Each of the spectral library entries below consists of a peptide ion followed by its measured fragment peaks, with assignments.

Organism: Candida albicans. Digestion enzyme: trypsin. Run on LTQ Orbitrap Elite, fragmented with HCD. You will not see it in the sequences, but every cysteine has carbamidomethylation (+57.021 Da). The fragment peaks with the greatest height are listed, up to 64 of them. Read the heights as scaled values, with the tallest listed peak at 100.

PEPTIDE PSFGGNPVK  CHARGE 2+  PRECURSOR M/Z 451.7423
1) (101.072,6)
2) (102.056,9)
3) (110.072,28)
4) (113.072,4)
5) (116.072,6)
6) (120.082,100) (immonium F)
7) (129.067,4)
8) (129.103,33) (y1-H2O)
9) (130.087,21) (y1-NH3)
10) (132.082,11)
11) (134.097,4)
12) (136.077,26)
13) (141.067,5)
14) (142.087,6)
15) (143.119,5)
16) (144.081,4)
17) (147.114,34) (y1)
18) (157.098,31) (a2)
19) (157.134,17)
20) (158.092,6)
21) (159.093,6)
22) (159.114,12)
23) (167.082,8) (b2-H2O)
24) (169.134,11) (int PV-CO)
25) (175.120,30)
26) (183.150,11)
27) (185.093,17) (b2)
28) (185.129,5)
29) (197.129,9) (int PV)
30) (201.125,4)
31) (207.114,8) (int SF-CO)
32) (215.140,4)
33) (217.135,14)
34) (219.151,7)
35) (227.140,4)
36) (229.095,4) (int GGN)
37) (235.108,5) (int SF)
38) (237.122,5)
39) (246.183,4) (y2)
40) (249.125,4)
41) (251.153,5)
42) (257.140,4)
43) (260.198,4)
44) (267.151,14)
45) (279.150,6)
46) (285.135,10)
47) (306.183,12)
48) (322.189,7)
49) (343.236,25) (y3)
50) (372.169,5)
51) (373.221,16)
52) (482.232,9)
53) (514.303,7) (y5)
54) (543.224,13) (b6-NH3)
55) (560.249,15) (b6)
56) (564.318,5)
57) (571.324,14) (y6)
58) (587.302,11)
59) (645.350,7)
60) (718.393,22) (y7)
61) (729.391,7)
62) (801.379,7)
63) (805.424,30) (y8)
64) (844.466,4)
Conf.: near certain

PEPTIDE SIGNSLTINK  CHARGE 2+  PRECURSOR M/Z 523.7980
1) (101.072,6)
2) (102.056,10)
3) (110.072,16)
4) (117.103,4)
5) (120.082,30)
6) (127.087,10)
7) (128.108,5)
8) (129.067,9)
9) (129.103,31) (y1-H2O)
10) (130.087,13) (y1-NH3)
11) (133.044,5)
12) (136.076,78)
13) (141.103,4)
14) (143.118,4)
15) (147.077,7)
16) (147.114,22) (y1)
17) (155.082,5)
18) (158.093,4)
19) (169.134,4)
20) (173.129,100) (a2)
21) (175.072,4)
22) (175.120,17)
23) (183.114,4) (b2-H2O)
24) (183.150,17)
25) (187.145,4)
26) (196.145,8)
27) (197.130,11)
28) (201.124,18) (b2)
29) (211.145,7)
30) (214.156,6)
31) (215.140,10)
32) (224.140,4)
33) (226.120,10)
34) (232.142,6)
35) (235.145,57)
36) (237.125,4)
37) (244.130,4) (y2-NH3)
38) (244.167,10)
39) (258.146,6) (b3)
40) (261.157,15) (y2)
41) (263.140,13)
42) (341.220,33)
43) (345.227,8)
44) (346.119,4)
45) (354.178,4) (b4-H2O)
46) (374.242,6) (y3)
47) (437.741,7)
48) (444.295,5)
49) (475.291,7) (y4)
50) (519.277,4)
51) (532.746,4)
52) (543.329,5)
53) (555.235,6)
54) (604.326,10)
55) (663.307,4)
56) (664.335,16)
57) (718.370,16)
58) (772.381,4)
59) (777.421,6)
60) (789.408,72)
61) (829.447,4) (y8-NH3)
62) (846.472,23) (y8)
63) (874.476,4)
64) (888.477,7)
Conf.: near certain